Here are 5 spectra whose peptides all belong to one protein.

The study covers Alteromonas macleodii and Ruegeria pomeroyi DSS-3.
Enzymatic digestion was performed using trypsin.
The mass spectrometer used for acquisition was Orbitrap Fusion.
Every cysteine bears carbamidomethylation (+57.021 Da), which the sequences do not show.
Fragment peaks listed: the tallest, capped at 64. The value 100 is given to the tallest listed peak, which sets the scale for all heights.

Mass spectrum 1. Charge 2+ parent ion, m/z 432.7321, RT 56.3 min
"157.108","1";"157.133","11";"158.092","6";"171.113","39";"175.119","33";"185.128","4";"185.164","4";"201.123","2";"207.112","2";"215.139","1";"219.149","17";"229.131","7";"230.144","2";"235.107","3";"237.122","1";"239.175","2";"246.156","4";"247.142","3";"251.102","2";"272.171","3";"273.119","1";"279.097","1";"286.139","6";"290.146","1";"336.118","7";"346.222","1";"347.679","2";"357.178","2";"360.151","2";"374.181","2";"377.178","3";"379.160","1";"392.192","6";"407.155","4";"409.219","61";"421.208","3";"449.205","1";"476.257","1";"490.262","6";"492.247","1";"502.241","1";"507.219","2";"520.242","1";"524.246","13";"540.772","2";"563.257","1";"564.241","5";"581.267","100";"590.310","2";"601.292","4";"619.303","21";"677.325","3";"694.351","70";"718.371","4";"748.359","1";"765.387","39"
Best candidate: VAIGDYAR
Certainty: high, 99%
Marked peaks: 581.267 = y5; 694.351 = y6; 409.219 = y3; 765.387 = y7; 171.113 = b2; 175.119 = y1; 619.303 = b6; 524.246 = y4; 157.133 = int. AI-CO; 336.118 = int. GDY; 229.131 = y2-NH3; 158.092 = y1-NH3; 392.192 = y3-NH3; 286.139 = int. IGD; 564.241 = y5-NH3; 601.292 = b6-H2O; 407.155 = int. GDYA; 246.156 = y2; 185.128 = int. AI; 677.325 = y6-NH3; 235.107 = int. YA; 207.112 = int. YA-CO; 507.219 = y4-NH3; 251.102 = int. DY-CO; 347.679 = y6 2+; 357.178 = int. AIGD; 279.097 = int. DY; 748.359 = y7-NH3; 563.257 = y5-H2O; 449.205 = int. IGDY; 157.108 = y1-H2O

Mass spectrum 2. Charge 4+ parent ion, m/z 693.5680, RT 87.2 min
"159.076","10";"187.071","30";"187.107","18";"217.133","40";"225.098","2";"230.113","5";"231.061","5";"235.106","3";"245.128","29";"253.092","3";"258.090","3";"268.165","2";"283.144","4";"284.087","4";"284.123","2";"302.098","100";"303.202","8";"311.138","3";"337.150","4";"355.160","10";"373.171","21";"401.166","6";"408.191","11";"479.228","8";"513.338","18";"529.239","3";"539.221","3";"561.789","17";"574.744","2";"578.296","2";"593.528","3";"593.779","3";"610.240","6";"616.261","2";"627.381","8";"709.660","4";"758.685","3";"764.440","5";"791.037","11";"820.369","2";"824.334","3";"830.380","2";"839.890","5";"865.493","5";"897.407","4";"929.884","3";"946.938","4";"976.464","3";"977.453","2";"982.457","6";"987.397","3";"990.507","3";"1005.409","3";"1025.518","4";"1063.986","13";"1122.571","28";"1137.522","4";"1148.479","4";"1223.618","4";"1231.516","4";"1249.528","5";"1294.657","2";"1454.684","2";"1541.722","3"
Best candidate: ADDVPFYAVDHSCATPCTHNPLGVK
Certainty: high, 99%
Marked peaks: 302.098 = b3; 217.133 = int. PF-CO; 187.071 = b2; 245.128 = int. PF; 1122.571 = y10; 373.171 = a4; 513.338 = y5; 561.789 = y10 2+; 1063.986 = y19 2+; 408.191 = int. PFY; 791.037 = y21 3+; 159.076 = a2; 479.228 = int. PFYA; 627.381 = y6; 303.202 = y3; 401.166 = b4; 610.240 = int. PCTHN; 982.457 = y18 2+; 865.493 = y8; 764.440 = y7; 839.890 = y15 2+; 231.061 = int. DD; 284.087 = b3-H2O; 709.660 = y19 3+; 897.407 = y16 2+; 946.938 = y17 2+; 1137.522 = y20 2+; 1025.518 = y9; 1223.618 = y11; 283.144 = int. FY-CO; 253.092 = int. DH; 1541.722 = y14; 311.138 = int. FY; 758.685 = y20 3+; 258.090 = int. PC; 235.106 = int. YA; 225.098 = int. HS; 578.296 = int. PFYAV; 268.165 = int. PLG; 1294.657 = y12; 1454.684 = y13

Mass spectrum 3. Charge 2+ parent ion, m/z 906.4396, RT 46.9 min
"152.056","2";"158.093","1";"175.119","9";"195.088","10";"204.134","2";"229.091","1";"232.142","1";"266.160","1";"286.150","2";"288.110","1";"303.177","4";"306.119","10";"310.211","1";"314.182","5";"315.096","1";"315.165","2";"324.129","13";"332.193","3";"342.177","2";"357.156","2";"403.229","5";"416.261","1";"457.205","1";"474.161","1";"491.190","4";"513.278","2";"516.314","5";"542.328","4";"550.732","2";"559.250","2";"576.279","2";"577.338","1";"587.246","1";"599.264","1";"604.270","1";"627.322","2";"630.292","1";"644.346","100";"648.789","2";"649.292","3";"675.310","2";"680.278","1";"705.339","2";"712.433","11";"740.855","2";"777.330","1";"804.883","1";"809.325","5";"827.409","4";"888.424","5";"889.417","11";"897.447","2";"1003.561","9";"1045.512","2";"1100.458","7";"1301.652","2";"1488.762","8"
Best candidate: HGEPMQEPGHPVLAQGK
Certainty: fairly high, 90%
Marked peaks: 324.129 = b3; 712.433 = y7; 306.119 = b3-H2O; 195.088 = b2; 1003.561 = y10; 1488.762 = y14; 1100.458 = b10; 809.325 = b7; 403.229 = y4; 314.182 = y3-H2O; 516.314 = y5; 332.193 = y3; 705.339 = b13 2+; 204.134 = y2; 897.447 = precursor-H2O 2+; 740.855 = b14 2+; 357.156 = int. PMQ; 648.789 = b12 2+; 315.165 = y3-NH3; 550.732 = b10 2+; 804.883 = b15 2+; 680.278 = b6; 599.264 = b11 2+; 310.211 = int. PVL

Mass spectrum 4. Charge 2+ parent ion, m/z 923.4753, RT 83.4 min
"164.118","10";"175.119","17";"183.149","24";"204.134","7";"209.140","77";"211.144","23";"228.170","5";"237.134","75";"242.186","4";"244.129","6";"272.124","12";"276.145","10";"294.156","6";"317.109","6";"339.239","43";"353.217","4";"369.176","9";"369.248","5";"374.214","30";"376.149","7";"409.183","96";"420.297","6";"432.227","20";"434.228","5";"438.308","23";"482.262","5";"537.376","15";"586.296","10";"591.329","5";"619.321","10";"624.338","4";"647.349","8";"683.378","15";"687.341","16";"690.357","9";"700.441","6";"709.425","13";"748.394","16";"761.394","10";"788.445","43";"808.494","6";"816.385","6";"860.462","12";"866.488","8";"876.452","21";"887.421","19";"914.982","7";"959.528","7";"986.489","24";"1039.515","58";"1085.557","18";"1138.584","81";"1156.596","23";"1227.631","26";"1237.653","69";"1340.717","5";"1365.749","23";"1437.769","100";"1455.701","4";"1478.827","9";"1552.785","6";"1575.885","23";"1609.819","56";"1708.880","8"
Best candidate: HVGDPIAAVVAETPDQAR
Certainty: fairly high, 95%
Marked peaks: 1437.769 = y14; 409.183 = b4; 1138.584 = y11-H2O; 209.140 = a2; 237.134 = b2; 1609.819 = y16; 374.214 = y3; 1227.631 = y12; 183.149 = int. PI-CO; 986.489 = y9; 1156.596 = y11; 211.144 = int. PI; 887.421 = y8; 1085.557 = y10; 175.119 = y1; 687.341 = y6; 860.462 = b9; 586.296 = y5; 276.145 = b3-H2O; 761.394 = b8; 619.321 = b6; 690.357 = b7; 1708.880 = y17; 959.528 = b10; 294.156 = b3; 816.385 = y7; 1552.785 = y15; 591.329 = a6; 1340.717 = y13; 353.217 = int. PIAA
Likely co-fragmented peptide: DGVPLKVVYQTSTNAVR (2+, m/z 924.01): 272.124 = b3; 369.176 = b4; 482.262 = b5; 647.349 = y6; 709.425 = b7; 748.394 = y7; 808.494 = b8; 876.452 = y8; 1039.515 = y9; 1237.653 = y11; 1365.749 = y12; 1478.827 = y13; 1575.885 = y14

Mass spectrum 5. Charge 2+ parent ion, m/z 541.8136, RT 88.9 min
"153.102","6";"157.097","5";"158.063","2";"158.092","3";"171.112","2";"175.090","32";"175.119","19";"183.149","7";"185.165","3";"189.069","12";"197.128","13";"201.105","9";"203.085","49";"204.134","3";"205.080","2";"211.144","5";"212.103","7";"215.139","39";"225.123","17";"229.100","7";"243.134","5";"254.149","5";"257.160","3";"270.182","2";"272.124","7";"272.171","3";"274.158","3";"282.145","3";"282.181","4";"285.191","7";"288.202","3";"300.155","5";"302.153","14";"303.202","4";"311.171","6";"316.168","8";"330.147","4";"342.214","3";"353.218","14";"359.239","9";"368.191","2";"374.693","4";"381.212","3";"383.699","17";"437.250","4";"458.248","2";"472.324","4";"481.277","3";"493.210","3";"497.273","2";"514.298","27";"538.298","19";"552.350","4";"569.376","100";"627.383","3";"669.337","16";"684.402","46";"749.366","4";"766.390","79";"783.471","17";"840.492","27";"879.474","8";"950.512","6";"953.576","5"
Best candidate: ELGVDPIALR
Certainty: high, 99%
Marked peaks: 569.376 = y5; 684.402 = y6; 215.139 = a2; 840.492 = y8; 175.119 = y1; 783.471 = y7; 225.123 = b2-H2O; 359.239 = y3; 285.191 = y5 2+; 183.149 = int. PI-CO; 272.124 = int. GVD; 157.097 = int. GV; 243.134 = b2; 300.155 = b3; 211.144 = int. PI; 953.576 = y9; 472.324 = y4; 282.181 = int. PIA; 552.350 = y5-NH3; 288.202 = y2; 282.145 = b3-H2O; 381.212 = b4-H2O; 158.092 = y1-NH3; 342.214 = y3-NH3; 171.112 = int. LG; 270.182 = int. LGV

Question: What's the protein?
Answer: Carbon monoxide dehydrogenase, large subunit (coxL-1, Q5LT95, Ruegeria pomeroyi).

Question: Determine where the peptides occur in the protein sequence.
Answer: HGEPMQEPGHPVLAQGK (89-105), HVGDPIAAVVAETPDQAR (108-125), VAIGDYAR (206-213), ELGVDPIALR (393-402), ADDVPFYAVDHSCATPCTHNPLGVK (717-741).

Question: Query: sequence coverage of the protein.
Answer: The covered part amounts to 78 of 788 residues (10%).